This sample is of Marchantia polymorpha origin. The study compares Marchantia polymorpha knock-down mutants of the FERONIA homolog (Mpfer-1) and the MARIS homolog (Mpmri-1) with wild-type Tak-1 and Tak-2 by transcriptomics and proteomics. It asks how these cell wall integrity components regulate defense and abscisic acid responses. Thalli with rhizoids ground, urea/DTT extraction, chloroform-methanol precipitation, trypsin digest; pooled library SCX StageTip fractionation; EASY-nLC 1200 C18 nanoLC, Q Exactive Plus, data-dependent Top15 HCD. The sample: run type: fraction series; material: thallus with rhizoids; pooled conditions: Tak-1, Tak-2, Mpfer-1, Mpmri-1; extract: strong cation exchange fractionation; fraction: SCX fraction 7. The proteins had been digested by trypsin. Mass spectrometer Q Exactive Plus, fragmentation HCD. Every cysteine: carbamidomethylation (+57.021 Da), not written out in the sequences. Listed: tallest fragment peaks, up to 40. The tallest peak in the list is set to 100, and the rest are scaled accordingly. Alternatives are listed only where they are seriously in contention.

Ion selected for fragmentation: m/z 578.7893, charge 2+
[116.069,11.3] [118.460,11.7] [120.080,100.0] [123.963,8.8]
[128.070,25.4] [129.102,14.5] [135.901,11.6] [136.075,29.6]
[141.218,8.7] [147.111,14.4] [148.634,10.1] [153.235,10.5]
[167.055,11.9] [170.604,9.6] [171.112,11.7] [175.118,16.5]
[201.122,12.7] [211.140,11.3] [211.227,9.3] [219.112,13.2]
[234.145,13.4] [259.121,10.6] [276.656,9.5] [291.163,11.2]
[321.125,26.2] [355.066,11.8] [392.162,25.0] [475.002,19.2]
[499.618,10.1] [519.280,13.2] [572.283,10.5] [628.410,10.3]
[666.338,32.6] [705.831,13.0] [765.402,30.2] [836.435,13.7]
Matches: {"(ac)-MFAVFVEGSK": "very strong"}
Modifications: acetylation on the N-terminus
Formula: C54H81N11O15S
Mass error: +0.5 ppm
Explained intensity: 52%
Residues the ladder does not order: M1-F2, V6-E7
Assigned peaks:
* 120.08 = F immonium
* 129.10 = y1-H2O+
* 147.11 = y1+
* 171.11 = int(AV)
* 219.11 = int(FA)
* 234.15 = y2+
* 291.16 = y3+
* 321.13 = b2+
* 392.16 = b3+
* 519.28 = y5+
* 666.34 = y6+
* 765.40 = y7+
* 836.44 = y8+